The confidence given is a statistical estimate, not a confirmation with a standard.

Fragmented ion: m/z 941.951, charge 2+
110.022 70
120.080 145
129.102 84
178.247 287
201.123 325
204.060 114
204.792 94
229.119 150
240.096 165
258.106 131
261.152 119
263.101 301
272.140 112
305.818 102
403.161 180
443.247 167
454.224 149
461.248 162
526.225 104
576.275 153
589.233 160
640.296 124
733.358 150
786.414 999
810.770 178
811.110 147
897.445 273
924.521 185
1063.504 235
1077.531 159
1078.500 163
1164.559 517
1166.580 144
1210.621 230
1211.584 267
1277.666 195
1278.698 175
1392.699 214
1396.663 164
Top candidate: FDASANLSYQPIDQWK
ID confidence: fairly confident
Formula: C86H123N21O27; Calculated mass: 1881.8897 Da; Neutral mass: 1881.887 Da; Order not shown by the fragments: F1-D2, A3-N6, Y9-Q10, P11-I12, Q14-K16
Annotated peaks: 461.248 y3+, 576.275 y4+, 786.414 y6+, 1077.531 y8+, 1164.559 y9+, 1277.666 y10+, 263.101 b2+, 129.102 y1-H2O+, 897.445 y7-NH3+, 403.161 b4-H2O+, 589.233 b6-NH3+, 201.123 internal LS, 229.119 internal ID, 120.080 imm(F)

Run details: Conditions of this sample: organism: Saccharomyces cerevisiae. Protease used: trypsin. Fragmentation was carried out by HCD.